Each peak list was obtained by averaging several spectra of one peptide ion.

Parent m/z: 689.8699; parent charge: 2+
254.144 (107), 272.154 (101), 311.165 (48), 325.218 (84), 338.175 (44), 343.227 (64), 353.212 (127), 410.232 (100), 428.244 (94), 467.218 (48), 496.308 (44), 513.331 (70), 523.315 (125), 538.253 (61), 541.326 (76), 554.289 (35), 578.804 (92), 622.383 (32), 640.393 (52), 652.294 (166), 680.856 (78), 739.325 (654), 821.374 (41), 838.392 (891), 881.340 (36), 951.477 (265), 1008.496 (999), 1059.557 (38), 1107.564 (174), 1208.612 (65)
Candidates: {"GLTVGIVSNAEYR": 0.99}
Mods: none | Theoretical neutral mass: 1377.7252 Da | Explained intensity: 92% | Backbone bonds with an ion: 10 of 12
Annotated peaks:
m/z 254.144: b3-18
m/z 272.154: b3
m/z 338.175: y2
m/z 353.212: b4-18
m/z 410.232: b5-18
m/z 428.244: b5
m/z 467.218: y3
m/z 513.331: a6
m/z 523.315: b6-18
m/z 538.253: y4
m/z 541.326: b6
m/z 554.289: y10^2
m/z 622.383: b7-18
m/z 640.393: b7
m/z 652.294: y5
m/z 680.856: precursor-18^2
m/z 739.325: y6
m/z 821.374: y7-17
m/z 838.392: y7
m/z 951.477: y8
m/z 1008.496: y9
m/z 1107.564: y10
m/z 1208.612: y11

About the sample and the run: Derived from Zea mays. The experiment used CID for fragmentation.